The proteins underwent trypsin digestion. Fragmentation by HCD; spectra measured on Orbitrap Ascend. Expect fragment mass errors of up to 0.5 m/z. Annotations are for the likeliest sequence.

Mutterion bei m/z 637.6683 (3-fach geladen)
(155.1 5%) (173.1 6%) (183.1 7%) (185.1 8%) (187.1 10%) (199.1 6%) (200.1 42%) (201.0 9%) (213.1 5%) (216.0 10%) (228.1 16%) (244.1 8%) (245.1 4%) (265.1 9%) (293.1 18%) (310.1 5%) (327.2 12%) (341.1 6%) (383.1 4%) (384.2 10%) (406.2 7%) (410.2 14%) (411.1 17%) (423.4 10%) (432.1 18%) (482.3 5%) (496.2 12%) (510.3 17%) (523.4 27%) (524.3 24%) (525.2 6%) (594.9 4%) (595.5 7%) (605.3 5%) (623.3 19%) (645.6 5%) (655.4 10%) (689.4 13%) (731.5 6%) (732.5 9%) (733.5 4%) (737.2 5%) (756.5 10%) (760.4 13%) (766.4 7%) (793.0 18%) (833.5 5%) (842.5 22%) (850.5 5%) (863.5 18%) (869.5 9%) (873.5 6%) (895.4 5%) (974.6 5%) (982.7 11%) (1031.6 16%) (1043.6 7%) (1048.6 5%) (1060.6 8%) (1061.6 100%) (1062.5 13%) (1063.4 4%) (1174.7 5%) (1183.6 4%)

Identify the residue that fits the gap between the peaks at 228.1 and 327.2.
The gap is 99.1, which matches valine (V), residue mass 99.1.

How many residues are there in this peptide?
Its length is 17 residues.

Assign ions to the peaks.
185.1 (y1) | 410.2 (y3) | 523.4 (y4) | 766.4 (y6) | 384.2 (y6++) | 863.5 (y7) | 1061.6 (y9) | 1174.7 (y10) | 793.0 (y14++) | 842.5 (y15++) | 228.1 (b2) | 327.2 (b3) | 737.2 (b7) | 850.5 (b8) | 1048.6 (b10) | 1043.6 (y9-H2O) | 411.1 (b4-NH3) | 200.1 (a2) | 432.1 (y7++ or y11-H2O+++) | 1062.5 (y9 iso1)

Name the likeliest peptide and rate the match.
NLVTGDHIPTPQDLPQR[Label:13C(6)15N(4)]
Estimated confidence: 99%

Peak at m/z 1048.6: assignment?
The ion observed at m/z 1048.6 is b10. It represents the first 10 residues (NLVTGDHIPT), charge 1+.

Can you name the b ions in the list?
b2, b3, b7, b8 and b10.

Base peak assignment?
mz=1061.6; ion=y9; description=the last 9 residues (PTPQDLPQR), charge 1+